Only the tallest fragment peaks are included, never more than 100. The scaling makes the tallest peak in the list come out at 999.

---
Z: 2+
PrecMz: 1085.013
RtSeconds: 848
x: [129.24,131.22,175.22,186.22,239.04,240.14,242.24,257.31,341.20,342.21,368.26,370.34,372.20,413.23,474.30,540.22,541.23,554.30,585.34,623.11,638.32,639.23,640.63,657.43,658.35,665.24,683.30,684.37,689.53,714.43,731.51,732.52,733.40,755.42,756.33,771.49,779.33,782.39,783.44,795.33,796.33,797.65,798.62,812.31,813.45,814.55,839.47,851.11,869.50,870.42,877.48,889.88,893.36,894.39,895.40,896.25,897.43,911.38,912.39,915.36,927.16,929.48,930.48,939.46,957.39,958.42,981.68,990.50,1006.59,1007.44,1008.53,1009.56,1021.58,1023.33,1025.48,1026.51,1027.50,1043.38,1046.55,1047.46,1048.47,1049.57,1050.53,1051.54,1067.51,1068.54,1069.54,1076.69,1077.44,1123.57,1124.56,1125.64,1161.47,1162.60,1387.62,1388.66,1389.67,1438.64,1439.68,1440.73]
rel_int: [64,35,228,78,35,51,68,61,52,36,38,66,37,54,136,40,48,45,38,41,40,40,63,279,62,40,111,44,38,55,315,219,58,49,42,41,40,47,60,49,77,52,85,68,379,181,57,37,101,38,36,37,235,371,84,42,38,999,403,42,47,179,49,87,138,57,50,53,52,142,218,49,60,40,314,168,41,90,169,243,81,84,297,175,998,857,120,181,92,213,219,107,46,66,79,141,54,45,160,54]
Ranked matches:
#1 LQQQQRPEDAEDGAEGGGKR (strong)
Modifications: none; Monoisotopic mass: 2168.0206 Da; Intensity explained: 18%; Backbone bonds with an ion: 8 of 19; Order taken from the database: L1-Q2, Q4-R6, P7-E8, A10-D12, G13-E15, G16-K19
Labelled peaks:
y1: 175.22
b2: 242.24
b3: 370.34
y5: 474.30
y6-H2O: 585.34
y7-NH3: 657.43
y7-NH3 M+1: 658.35
y8-NH3: 714.43
y8: 731.51
b6: 782.39
y10-H2O: 957.39
b8-H2O: 990.50
b8: 1008.53
b8 M+1: 1009.56
y11: 1046.55
b9: 1123.57
y12: 1161.47
y14: 1387.62
b12: 1438.64

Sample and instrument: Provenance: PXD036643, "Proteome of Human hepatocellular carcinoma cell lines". Taxon: Homo sapiens. Sample conditions: run type: fraction series; strain: HCCLM3; material: cultured cells; health: hepatocellular carcinoma; medium: DMEM with 10% fetal bovine serum; extract: whole-cell lysate tryptic peptides, high-pH reversed-phase fractionated; fraction: 1. Digestion of the proteins employed trypsin. Measured on Q Exactive HF (HCD). The fragment scans are low resolution (about ±0.5 m/z).